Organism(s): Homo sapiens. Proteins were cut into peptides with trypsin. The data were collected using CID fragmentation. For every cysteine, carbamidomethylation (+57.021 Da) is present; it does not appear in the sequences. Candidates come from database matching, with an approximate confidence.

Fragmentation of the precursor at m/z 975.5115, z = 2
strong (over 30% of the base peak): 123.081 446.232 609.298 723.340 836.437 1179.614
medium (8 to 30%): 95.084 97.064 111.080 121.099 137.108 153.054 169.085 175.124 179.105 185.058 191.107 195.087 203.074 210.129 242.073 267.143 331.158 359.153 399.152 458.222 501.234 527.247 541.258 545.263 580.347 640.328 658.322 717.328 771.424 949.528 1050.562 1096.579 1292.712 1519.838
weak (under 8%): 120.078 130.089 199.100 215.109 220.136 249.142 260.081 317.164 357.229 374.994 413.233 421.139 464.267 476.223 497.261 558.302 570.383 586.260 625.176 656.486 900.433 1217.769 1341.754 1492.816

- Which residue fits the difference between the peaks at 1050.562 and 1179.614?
  For a gap of 129.052, the match is glutamate (E), with residue mass 129.043.

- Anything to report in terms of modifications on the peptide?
  No, nothing to report.

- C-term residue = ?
  R, that is, arginine.

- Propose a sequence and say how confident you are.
  DSGVVSLIETLLNYPSSR
Probability correct: 0.99

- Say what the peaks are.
  b2-H2O+ 185.06
b3-H2O+ 242.07
b4+ 359.15
y4+ 446.23
b5+ 458.22
b6-H2O+ 527.25
b6+ 545.26
y5+ 609.30
b7-H2O+ 640.33
y6+ 723.34
b8+ 771.42
y7+ 836.44
y8+ 949.53
y9+ 1050.56
b11-H2O+ 1096.58
y10+ 1179.61
y13+ 1492.82

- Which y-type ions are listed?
  y4, y5, y6, y7, y8, y9, y10 and y13.

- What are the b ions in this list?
  b4, b5, b6 and b8.

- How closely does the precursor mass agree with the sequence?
  Theoretical m/z 975.5126; mass error -1.1 ppm.